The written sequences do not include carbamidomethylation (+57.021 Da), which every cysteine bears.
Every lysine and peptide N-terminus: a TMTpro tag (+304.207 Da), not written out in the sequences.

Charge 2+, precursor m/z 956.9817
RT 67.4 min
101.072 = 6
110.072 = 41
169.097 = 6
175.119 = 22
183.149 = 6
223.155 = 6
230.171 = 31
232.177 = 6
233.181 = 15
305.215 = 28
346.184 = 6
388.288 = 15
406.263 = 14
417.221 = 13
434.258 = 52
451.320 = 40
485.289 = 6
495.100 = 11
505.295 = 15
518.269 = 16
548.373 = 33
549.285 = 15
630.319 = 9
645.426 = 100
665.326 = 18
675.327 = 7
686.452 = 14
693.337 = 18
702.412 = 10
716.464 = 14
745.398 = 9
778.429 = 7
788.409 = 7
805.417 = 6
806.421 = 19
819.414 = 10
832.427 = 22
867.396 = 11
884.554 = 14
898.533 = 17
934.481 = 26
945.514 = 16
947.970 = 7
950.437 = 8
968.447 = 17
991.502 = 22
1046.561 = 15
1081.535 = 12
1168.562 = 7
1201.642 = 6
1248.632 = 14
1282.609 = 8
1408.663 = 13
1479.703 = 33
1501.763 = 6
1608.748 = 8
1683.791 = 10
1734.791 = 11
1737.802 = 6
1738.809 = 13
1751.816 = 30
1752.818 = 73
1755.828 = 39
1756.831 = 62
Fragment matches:
y1: 175.119
y3: 346.184
y4: 417.221
y5: 518.269
y7: 745.398
y8: 832.427
y9: 945.514
y10: 1046.561
y11: 1248.632
y12: 1408.663
y13: 1479.703
b1: 434.258
b2: 505.295
b3: 665.326
b4: 867.396
b5: 968.447
b6: 1081.535
b7: 1168.562
b8: 1282.609
b5-H2O: 950.437
a1: 406.263
precursor-H2O 2+: 947.970
cleaved tag: 305.215
Top candidate: EACW(+15.99)TISNITAGNR, fairly confident
Modified residues: oxidation on W4
Chemical formula: C74[13C]7H130N22[15N]2O27S
Calculated mass: 1911.9434 Da
Precursor mass error: +2.9 ppm
Measured neutral mass: 1911.949 Da

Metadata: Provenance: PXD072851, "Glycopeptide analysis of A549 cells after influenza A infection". Experimental condition: organism: Homo sapiens; influenza A virus; strain: A549; material: cells; fraction: F14. The protein sample was treated with trypsin for digestion. The method of fragmentation was HCD.